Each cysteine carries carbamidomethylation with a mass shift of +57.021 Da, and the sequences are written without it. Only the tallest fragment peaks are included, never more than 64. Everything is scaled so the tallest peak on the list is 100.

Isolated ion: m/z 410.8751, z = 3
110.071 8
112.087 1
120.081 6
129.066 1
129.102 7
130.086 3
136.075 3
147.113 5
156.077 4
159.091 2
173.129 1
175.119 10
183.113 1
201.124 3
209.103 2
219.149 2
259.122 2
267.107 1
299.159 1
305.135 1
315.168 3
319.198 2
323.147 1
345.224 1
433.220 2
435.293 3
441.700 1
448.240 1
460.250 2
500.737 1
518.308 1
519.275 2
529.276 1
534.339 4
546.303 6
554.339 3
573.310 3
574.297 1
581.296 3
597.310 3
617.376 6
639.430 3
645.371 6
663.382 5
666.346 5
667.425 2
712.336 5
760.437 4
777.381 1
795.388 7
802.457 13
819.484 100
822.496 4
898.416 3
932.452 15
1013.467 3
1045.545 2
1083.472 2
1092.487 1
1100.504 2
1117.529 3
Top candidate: LNAHEFAETAK [almost certain]
Error: -0.5 ppm | Matched intensity: 26% | Backbone bonds with an ion: 9 of 10 | Measured neutral mass: 1229.603 Da
Labelled peaks: immonium H (110.071), immonium F (120.081), y1-H2O (129.102), y1-NH3 (130.086), y1 (147.113), y2-NH3 (201.124), y3 (319.198), internal NAH (323.147), y4 (448.240), y5 (519.275), y6 (666.346), b6 (712.336), y7-H2O (777.381), y7 (795.388), y8 (932.452), b9 (1013.467), y10-NH3 (1100.504), y10 (1117.529)

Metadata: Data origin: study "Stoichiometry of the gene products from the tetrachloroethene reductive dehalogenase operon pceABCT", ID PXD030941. The protease used was trypsin. MS instrument: Orbitrap Exploris 480.